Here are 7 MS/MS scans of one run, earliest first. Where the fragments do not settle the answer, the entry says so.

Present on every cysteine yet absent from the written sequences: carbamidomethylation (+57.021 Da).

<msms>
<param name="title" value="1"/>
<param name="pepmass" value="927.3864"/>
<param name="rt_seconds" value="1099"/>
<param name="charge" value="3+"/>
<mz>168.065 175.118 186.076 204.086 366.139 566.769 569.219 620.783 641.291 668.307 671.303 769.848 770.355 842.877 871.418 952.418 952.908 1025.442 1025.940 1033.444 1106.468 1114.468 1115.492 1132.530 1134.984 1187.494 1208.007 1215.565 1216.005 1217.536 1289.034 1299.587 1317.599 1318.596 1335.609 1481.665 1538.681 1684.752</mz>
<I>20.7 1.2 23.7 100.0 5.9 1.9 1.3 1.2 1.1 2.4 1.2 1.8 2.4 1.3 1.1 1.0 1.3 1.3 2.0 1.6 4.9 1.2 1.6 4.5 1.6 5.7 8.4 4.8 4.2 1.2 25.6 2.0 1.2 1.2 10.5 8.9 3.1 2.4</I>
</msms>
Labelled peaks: y1 = 175.118, y5 = 671.303, y7 = 871.418, HexNAc-2H2O = 168.065, HexNAc-H2O = 186.076, HexNAc = 204.086, HexHexNAc = 366.139, Y0^2 = 566.769, Y1^2 = 668.307, Y2^2 = 769.848, Y2+Fuc^2 = 842.877, Y0 = 1132.530, Y1 = 1335.609, Y1+Fuc = 1481.665, Y2 = 1538.681, Y2+Fuc = 1684.752, Y2^2+i = 770.355
Putative peptide: N[Glycan:HexNAc5Hex3Fuc1]FTVACQHR
Assignment confidence: very likely

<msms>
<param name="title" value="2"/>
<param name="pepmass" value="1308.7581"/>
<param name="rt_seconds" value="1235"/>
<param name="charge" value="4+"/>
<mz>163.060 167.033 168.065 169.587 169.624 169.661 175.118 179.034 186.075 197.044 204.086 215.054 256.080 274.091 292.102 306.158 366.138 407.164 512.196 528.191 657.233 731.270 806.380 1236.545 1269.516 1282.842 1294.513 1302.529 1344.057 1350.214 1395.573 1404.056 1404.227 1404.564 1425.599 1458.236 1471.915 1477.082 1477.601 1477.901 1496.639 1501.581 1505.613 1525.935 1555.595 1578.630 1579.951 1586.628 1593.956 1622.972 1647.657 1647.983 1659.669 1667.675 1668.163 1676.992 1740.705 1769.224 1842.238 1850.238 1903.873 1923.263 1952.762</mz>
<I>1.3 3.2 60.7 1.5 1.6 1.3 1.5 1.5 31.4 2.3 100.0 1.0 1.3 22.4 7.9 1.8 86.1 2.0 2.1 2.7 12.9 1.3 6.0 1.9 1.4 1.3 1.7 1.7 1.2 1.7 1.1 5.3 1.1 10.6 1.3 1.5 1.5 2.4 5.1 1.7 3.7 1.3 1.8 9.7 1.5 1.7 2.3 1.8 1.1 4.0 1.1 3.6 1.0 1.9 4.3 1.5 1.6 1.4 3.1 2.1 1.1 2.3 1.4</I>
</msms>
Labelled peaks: y1 = 175.118, y2 = 306.158, y7 = 806.380, y11 = 1269.516, y13 = 1425.599, y14 = 1496.639, HexNAc-2H2O = 168.065, HexNAc-H2O = 186.075, HexNAc = 204.086, NeuAc-H2O = 274.091, NeuAc = 292.102, HexHexNAc = 366.138, HexHexNAcFuc = 512.196, Hex2HexNAc = 528.191, HexHexNAcNeuAc = 657.233, Y0^2 = 1302.529, Y2^2 = 1505.613, Y3^2 = 1586.628, Y4^2 = 1667.675, Y4^2+i = 1668.163
Putative peptide: HSN[Glycan:HexNAc6Hex6Fuc1NeuAc1]CTHQQDAGVTCSDGSNLEMR
Assignment confidence: very likely

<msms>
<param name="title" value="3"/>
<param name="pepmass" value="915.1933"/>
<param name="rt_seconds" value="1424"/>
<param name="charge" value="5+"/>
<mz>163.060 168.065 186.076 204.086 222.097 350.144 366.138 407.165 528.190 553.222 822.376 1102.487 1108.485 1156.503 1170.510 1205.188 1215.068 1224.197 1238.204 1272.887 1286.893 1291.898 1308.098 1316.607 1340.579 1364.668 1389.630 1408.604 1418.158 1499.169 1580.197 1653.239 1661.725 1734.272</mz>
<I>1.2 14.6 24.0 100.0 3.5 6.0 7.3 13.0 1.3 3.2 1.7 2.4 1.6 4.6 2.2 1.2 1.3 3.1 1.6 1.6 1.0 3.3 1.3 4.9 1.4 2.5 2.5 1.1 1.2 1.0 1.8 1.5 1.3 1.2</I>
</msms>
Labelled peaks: none made
Putative peptide: unknown

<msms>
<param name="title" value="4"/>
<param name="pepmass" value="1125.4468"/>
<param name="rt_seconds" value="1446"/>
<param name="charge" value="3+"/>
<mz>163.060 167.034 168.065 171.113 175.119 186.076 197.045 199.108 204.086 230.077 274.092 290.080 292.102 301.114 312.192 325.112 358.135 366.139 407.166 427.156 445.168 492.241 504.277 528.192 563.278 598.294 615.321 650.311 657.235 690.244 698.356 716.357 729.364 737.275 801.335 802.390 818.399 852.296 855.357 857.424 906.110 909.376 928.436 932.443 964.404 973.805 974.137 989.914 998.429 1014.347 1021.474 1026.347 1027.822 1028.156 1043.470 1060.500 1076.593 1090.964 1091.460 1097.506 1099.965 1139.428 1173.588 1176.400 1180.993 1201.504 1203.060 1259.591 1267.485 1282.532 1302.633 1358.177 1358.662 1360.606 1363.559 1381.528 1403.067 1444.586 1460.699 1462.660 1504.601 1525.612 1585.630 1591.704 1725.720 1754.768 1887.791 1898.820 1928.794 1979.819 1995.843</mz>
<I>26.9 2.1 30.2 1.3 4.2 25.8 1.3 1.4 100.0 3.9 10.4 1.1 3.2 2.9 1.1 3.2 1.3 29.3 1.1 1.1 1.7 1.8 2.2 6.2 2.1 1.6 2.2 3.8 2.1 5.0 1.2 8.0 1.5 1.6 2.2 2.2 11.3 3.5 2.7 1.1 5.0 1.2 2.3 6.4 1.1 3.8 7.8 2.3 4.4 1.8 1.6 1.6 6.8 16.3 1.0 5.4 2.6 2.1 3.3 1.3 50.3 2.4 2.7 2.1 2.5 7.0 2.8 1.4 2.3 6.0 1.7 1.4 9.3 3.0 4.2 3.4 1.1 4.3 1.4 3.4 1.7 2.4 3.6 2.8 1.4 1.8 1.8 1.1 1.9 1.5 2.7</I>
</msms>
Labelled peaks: y1 = 175.119, y6 = 615.321, y7 = 729.364, y8 = 857.424, b2 = 230.077, b3 = 301.114, b4 = 358.135, b5 = 445.168, b7 = 737.275, b9 = 1026.347, b10 = 1139.428, b11 = 1267.485, b12 = 1381.528, y6-NH3 = 598.294, b5-H2O = 427.156, HexNAc-2H2O = 168.065, HexNAc-H2O = 186.076, HexNAc = 204.086, HexHexNAc = 366.139, Hex2HexNAc = 528.192, Y2^3 = 801.335, Y3^3 = 855.357, Y4^3 = 909.376, Y0^2 = 998.429, Y1^2 = 1099.965, Y2^2 = 1201.504, Y3^2 = 1282.532, Y4^2 = 1363.559, Y5^2 = 1444.586, Y0 = 1995.843, internal-EC = 290.080
Putative peptide: NDAGSYECEIQNPASANR carrying about 1378 Da of N-glycan of unsettled composition
Assignment confidence: very likely

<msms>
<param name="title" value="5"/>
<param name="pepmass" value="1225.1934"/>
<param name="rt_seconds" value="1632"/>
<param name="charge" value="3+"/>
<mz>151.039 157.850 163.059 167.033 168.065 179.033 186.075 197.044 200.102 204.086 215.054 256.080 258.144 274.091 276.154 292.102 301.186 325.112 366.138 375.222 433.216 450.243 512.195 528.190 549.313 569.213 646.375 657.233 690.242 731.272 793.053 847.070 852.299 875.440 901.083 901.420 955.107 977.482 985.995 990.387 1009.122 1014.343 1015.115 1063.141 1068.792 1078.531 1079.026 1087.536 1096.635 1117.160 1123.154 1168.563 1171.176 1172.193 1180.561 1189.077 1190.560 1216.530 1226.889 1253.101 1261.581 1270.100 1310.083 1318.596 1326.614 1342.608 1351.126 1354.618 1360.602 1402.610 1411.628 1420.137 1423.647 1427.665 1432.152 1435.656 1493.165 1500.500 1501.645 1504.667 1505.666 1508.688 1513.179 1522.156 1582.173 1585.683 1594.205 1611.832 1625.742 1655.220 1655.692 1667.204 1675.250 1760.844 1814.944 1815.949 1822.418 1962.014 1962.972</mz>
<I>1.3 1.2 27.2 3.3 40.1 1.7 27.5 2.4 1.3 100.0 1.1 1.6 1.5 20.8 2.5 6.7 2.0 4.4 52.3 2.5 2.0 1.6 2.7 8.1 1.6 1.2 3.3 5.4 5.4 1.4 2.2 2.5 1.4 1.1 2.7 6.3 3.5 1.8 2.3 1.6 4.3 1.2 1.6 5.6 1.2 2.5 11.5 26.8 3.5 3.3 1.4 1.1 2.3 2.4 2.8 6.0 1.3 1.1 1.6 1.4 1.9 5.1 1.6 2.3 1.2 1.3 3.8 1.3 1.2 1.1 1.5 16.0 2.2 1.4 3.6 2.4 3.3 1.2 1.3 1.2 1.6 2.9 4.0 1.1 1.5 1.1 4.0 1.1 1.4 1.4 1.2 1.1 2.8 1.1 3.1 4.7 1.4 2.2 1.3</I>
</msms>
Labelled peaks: y2 = 276.154, y3 = 375.222, y6 = 646.375, y8 = 875.440, b2 = 200.102, b4 = 450.243, b5 = 549.313, y2-H2O = 258.144, b4-NH3 = 433.216, b10-H2O = 1078.531, HexNAc-2H2O = 168.065, HexNAc-H2O = 186.075, HexNAc = 204.086, HexHexNAc = 366.138, Hex2HexNAc = 528.190, Y2^3 = 793.053, Y3^3 = 847.070, Y4^3 = 901.083, Y5^3 = 955.107, Y0^2 = 985.995, Y1^2 = 1087.536, Y2^2 = 1189.077, Y3^2 = 1270.100, Y4^2 = 1351.126, Y5^2 = 1432.152, Y4^3+i = 901.420
Putative peptide: QAIHVGNQTFNDGTIVEK carrying about 1703 Da of N-glycan of unsettled composition
Assignment confidence: very likely

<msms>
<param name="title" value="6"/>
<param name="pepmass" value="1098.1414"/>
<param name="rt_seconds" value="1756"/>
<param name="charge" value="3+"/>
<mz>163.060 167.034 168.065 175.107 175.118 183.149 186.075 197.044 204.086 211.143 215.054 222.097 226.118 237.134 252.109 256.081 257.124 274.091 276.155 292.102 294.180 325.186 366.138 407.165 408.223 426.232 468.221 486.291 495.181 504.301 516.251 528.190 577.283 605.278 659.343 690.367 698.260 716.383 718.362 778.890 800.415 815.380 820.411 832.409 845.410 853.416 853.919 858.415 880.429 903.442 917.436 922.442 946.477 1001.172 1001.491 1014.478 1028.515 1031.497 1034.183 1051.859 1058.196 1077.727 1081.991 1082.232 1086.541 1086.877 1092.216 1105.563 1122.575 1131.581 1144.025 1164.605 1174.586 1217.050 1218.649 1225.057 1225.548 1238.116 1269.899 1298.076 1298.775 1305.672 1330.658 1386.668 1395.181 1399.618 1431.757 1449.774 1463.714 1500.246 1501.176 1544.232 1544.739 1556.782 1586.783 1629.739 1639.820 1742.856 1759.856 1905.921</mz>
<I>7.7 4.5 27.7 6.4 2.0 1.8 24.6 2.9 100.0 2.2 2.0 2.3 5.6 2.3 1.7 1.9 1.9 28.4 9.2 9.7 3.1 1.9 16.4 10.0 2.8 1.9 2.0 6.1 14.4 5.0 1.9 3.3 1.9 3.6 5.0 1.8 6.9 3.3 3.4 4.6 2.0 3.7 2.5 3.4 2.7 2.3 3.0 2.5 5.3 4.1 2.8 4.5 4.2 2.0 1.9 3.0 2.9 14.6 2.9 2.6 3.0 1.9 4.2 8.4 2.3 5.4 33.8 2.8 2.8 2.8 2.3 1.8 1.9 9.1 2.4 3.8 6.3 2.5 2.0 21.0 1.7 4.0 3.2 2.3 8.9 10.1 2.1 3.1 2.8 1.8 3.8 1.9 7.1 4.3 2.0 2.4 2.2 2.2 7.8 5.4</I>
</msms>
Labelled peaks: y1 = 175.118, y5 = 659.343, y7 = 845.410, y9 = 1105.563, y10 = 1218.649, y11 = 1305.672, b2 = 252.109, b8-H2O = 880.429, HexNAc-2H2O = 168.065, HexNAc-H2O = 186.075, HexNAc = 204.086, NeuAc-H2O = 274.091, NeuAc = 292.102, HexHexNAc = 366.138, Hex2HexNAc = 528.190, Y0^2 = 778.890, Y4^2 = 1144.025, Y5^2 = 1225.057, Y0 = 1556.782, Y1 = 1759.856, Y1+Fuc = 1905.921, Y5^2+i = 1225.548
Putative peptide: N[Glycan:HexNAc4Hex3Fuc1NeuAc1]HSIFLADINQER
Assignment confidence: very likely

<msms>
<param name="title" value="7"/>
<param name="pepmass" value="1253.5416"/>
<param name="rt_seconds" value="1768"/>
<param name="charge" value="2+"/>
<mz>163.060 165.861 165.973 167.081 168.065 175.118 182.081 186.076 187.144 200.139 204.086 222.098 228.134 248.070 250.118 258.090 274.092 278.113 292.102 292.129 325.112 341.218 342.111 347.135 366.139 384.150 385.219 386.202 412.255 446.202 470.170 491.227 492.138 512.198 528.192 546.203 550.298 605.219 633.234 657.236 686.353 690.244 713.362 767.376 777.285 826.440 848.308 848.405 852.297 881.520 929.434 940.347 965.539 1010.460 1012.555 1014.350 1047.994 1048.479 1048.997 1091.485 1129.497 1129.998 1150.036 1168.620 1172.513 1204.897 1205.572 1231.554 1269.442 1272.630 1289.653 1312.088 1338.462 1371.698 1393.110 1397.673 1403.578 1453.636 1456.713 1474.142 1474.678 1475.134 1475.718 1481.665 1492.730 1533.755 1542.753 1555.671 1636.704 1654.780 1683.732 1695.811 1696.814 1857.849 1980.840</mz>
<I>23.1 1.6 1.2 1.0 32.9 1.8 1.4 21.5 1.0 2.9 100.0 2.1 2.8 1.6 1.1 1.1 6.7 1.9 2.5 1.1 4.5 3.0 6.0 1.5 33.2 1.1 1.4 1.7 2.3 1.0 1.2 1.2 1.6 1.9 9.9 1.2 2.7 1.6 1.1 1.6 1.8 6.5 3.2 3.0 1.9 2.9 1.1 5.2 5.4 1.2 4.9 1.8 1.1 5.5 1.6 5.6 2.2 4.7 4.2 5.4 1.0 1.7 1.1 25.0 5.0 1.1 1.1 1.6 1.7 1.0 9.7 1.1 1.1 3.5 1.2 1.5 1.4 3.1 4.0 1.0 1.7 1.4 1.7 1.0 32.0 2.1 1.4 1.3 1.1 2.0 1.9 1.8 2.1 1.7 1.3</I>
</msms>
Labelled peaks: y4 = 550.298, y5 = 713.362, y6 = 826.440, y8 = 1012.555, b2 = 278.113, y3-H2O = 385.219, y3-NH3 = 386.202, b3-H2O = 347.135, b4-H2O = 446.202, a2 = 250.118, HexNAc-2H2O = 168.065, HexNAc-H2O = 186.076, HexNAc = 204.086, HexHexNAc = 366.139, Hex2HexNAc = 528.192, Y2^2 = 848.405, Y3^2 = 929.434, Y4^2 = 1010.460, Y5^2 = 1091.485, Y0 = 1289.653, Y1 = 1492.730, Y2 = 1695.811, Y3 = 1857.849, Y2+i = 1696.814
Putative peptide: NYSVLYFQQK carrying about 1216 Da of N-glycan of unsettled composition
Assignment confidence: very likely

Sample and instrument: Peptides were generated by digestion with trypsin. Frag. method: HCD.